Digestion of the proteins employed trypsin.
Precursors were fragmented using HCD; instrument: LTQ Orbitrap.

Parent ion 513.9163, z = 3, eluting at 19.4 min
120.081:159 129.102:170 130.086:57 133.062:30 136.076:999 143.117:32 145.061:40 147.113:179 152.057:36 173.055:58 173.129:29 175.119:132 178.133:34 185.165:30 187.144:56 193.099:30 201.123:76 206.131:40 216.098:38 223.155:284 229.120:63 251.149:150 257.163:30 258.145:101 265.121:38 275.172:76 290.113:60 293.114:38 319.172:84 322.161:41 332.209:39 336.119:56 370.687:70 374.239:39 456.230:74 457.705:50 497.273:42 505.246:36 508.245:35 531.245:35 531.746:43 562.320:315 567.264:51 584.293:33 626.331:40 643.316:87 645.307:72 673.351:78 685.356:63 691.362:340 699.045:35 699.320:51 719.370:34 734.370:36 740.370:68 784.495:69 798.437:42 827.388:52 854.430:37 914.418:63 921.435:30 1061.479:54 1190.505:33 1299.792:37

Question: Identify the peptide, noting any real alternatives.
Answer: HIVEFSQDQHGSR
Conf.: confident, 99%

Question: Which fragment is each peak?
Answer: 175.119 -> y(1); 319.172 -> y(3); 456.230 -> y(4); 584.293 -> y(5); 699.320 -> y(6); 827.388 -> y(7); 914.418 -> y(8); 457.705 -> y(8)^2+; 1061.479 -> y(9); 531.245 -> y(9)^2+; 1190.505 -> y(10); 645.307 -> y(11)^2+; 251.149 -> b(2); 626.331 -> b(5); 567.264 -> y(5)-NH3; 332.209 -> b(3)-H2O; 223.155 -> a(2); 508.245 -> p-NH3^3+; 120.081 -> imm(F); 531.746 -> y(9)^2+ isotope

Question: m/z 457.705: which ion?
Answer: The ion y(8)^2+ accounts for m/z 457.705: the last 8 residues (SQDQHGSR), charge 2+.

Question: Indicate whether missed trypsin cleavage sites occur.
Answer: The peptide contains none.

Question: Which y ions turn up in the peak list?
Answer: y1, y3, y4, y5, y6, y7, y8, y9, y10 and y11.